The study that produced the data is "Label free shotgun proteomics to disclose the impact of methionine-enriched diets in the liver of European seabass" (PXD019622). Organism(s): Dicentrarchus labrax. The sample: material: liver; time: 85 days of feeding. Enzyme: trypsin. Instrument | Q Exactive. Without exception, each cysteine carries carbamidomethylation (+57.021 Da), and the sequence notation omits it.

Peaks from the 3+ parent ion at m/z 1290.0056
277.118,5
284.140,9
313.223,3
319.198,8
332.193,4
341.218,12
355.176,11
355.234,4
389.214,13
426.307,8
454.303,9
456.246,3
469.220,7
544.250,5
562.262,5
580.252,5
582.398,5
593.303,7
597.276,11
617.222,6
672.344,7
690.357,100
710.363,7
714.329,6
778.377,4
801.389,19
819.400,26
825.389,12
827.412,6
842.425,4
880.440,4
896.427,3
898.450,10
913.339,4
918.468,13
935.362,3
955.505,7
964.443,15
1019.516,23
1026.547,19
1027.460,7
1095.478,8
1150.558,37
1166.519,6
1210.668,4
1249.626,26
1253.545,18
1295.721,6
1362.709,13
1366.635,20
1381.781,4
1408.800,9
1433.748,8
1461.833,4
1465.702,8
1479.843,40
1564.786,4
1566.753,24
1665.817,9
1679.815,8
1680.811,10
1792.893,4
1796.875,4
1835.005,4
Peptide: VGLAIKPGTTVEELAPWANQIDMALVMTVEPGFGGQK (prob. 99%)
Molecular formula: C174H279N43O52S2 | Monoisotopic mass: 3866.9951 Da | Backbone bonds with an ion: 20 of 36 | Taxon: Dicentrarchus labrax
Labelled peaks:
277.118,5 (?)
284.140,9 (internal-PW)
313.223,3 (a4+)
319.198,8 (?)
332.193,4 (y3+)
341.218,12 (b4+)
355.176,11 (internal-APW)
355.234,4 (internal-GLAI)
389.214,13 (y4+)
426.307,8 (a5+)
454.303,9 (b5+)
456.246,3 (internal-PGTTV)
469.220,7 (internal-PWAN)
544.250,5 (internal-PGFGGQ)
562.262,5 (?)
580.252,5 (?)
582.398,5 (b6+)
593.303,7 (y6+)
597.276,11 (internal-PWANQ)
617.222,6 (?)
672.344,7 (?)
690.357,100 (y7+)
710.363,7 (internal-PWANQI)
714.329,6 (?)
778.377,4 (?)
801.389,19 (y8-H2O+)
819.400,26 (y8+)
825.389,12 (?)
827.412,6 (?)
842.425,4 (?)
880.440,4 (?)
896.427,3 (?)
898.450,10 (?)
913.339,4 (?)
918.468,13 (y9+)
935.362,3 (?)
955.505,7 (?)
964.443,15 (?)
1019.516,23 (y10+)
1026.547,19 (?)
1027.460,7 (?)
1095.478,8 (?)
1150.558,37 (y11+)
1166.519,6 (?)
1210.668,4 (?)
1249.626,26 (y12+)
1253.545,18 (?)
1295.721,6 (b13+)
1362.709,13 (y13+)
1366.635,20 (?)
1381.781,4 (?)
1408.800,9 (b14+)
1433.748,8 (y14+)
1461.833,4 (b15-H2O+)
1465.702,8 (?)
1479.843,40 (b15+)
1564.786,4 (y15+)
1566.753,24 (?)
1665.817,9 (?)
1679.815,8 (y16+)
1680.811,10 (y16+ isotope)
1792.893,4 (y17+)
1796.875,4 (?)
1835.005,4 (?)